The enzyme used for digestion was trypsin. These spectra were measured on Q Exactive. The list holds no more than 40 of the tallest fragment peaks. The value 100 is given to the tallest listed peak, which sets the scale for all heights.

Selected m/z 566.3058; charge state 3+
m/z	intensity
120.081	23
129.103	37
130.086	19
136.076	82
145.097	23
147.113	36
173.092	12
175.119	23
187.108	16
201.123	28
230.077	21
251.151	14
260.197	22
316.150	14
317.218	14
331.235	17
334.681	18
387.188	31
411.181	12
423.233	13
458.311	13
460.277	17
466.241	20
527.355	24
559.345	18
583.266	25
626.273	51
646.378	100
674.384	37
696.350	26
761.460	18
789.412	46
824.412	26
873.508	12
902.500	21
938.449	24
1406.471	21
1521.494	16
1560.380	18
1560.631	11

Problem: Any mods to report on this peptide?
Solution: Yes, this peptide carries carbamidomethylation on C5.

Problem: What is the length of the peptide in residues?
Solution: Its length is 15 residues.

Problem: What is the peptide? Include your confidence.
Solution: TALHC[Carbamidomethyl]LQNISVEALK (very high)

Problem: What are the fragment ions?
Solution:
mz,ion
147.113,y1
260.197,y2
331.235,y3
460.277,y4
559.345,y5
646.378,y6
873.508,y8
173.092,b2
423.233,b4
583.266,b5
696.350,b6
824.412,b7
938.449,b8
129.103,y1-H2O
130.086,y1-NH3
145.097,a2
187.108,int(SV)
201.123,int(IS)
251.151,int(LH)
316.150,int(SVE)
387.188,int(SVEA)
411.181,int(LHC[Carbamidomethyl])

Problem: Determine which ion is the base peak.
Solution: m/z 646.378 is y6: the last 6 residues (SVEALK), charge 1+.

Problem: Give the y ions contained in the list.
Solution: y1, y2, y3, y4, y5, y6 and y8.

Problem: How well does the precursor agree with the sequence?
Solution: Computed m/z 566.3065, giving -1.3 ppm error.